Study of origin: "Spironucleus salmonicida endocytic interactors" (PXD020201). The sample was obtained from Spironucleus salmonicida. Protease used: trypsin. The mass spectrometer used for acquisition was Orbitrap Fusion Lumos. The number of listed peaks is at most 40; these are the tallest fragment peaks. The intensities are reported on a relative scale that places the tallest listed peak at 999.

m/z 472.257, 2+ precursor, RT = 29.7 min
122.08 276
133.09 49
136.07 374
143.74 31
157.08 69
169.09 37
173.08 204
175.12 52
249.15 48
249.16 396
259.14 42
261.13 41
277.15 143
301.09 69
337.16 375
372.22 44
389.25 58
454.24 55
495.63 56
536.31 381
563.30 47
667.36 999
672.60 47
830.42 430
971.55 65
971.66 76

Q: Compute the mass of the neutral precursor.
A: The expression (m/z − 1.00728) × 2 evaluates to 942.499 Da.

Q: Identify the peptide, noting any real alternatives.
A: IYMFLTR
Chance of being right: 0.99

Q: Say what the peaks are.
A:
136.07 → immonium Y
175.12 → y1
249.16 → a2
259.14 → y2-NH3
277.15 → b2
372.22 → y3-NH3
389.25 → y3
536.31 → y4
667.36 → y5
830.42 → y6

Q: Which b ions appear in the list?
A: b2.